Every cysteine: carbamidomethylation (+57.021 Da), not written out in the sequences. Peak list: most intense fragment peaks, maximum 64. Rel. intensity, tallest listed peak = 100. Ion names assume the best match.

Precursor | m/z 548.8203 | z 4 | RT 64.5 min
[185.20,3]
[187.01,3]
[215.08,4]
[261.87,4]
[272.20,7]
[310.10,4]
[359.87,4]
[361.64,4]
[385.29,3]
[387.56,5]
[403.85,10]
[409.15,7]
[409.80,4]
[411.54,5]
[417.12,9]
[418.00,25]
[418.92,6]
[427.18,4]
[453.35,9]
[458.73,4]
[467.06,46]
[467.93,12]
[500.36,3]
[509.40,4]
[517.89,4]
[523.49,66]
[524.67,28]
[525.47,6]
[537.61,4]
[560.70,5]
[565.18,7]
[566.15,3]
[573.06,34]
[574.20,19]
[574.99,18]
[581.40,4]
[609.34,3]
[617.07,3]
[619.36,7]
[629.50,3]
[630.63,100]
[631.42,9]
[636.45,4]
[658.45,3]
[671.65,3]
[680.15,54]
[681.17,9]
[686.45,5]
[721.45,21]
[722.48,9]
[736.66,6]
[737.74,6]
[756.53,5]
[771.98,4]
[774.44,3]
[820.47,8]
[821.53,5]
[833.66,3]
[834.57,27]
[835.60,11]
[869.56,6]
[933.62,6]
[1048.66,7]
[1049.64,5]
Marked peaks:
  272.20 y2
  385.29 y3
  619.36 y5
  523.49 y9^2
  573.06 y10^2
  630.63 y11^2
  680.15 y12^2
  736.66 y13^2
  771.98 y14^2
  721.45 b7
  834.57 b8
  418.00 b8^2
  933.62 b9
  1048.66 b10
  467.06 y8^2 or b9^2
  722.48 b7+i
  835.60 b8+i
  1049.64 b10+i
Plausible peptides: {"LIHTGQALVDVLVDVPHLPR": 0.99}
Formula: C100H166N28O27
Monoisotopic mass: 2191.2477 Da
Precursor mass error: +2.0 ppm
Intensity explained: 61%
Cleavages seen: 9 of 19
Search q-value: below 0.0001
Source protein: Carbohydrate kinase, PfkB family protein (H641_02833, U1GL80)
Position in protein: 7-26
Neutral mass: 2191.252 Da

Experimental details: The sample material stems from Cutibacterium granulosum DSM 20700. Digestion: trypsin. Precursors were fragmented using CID; instrument: Orbitrap Fusion Lumos. Fragment masses are of low resolution, good to about 0.5 m/z.